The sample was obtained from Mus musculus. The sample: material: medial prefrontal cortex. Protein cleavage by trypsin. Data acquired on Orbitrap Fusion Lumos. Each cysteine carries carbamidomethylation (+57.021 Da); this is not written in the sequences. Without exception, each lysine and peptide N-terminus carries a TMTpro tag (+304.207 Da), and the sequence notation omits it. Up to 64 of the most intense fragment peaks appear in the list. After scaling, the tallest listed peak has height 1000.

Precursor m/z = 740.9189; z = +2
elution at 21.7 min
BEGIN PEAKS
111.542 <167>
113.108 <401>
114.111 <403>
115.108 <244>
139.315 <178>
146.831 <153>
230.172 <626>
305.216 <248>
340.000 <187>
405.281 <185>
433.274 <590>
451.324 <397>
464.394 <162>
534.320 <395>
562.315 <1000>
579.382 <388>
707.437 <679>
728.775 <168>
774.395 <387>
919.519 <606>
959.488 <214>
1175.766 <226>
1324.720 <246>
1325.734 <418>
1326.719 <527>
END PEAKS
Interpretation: QEPDGAGAK - 0.99
Modifications: only the fixed ones | Error: +3.6 ppm | Matched intensity: 55% | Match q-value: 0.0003 | Protein: Dgkz protein (Dgkz, Q91YS0) | Protein's organism: Mus musculus | Observed mass: 1479.823 Da
Annotation: 562.315 b(2)+, 707.437 y(5)+, 919.519 y(7)+, 433.274 b(1)+, 451.324 y(1)+, 534.320 a(2)+, 579.382 y(3)+, 774.395 b(4)+, 305.216 whole tag, 959.488 b(7)+, 405.281 a(1)+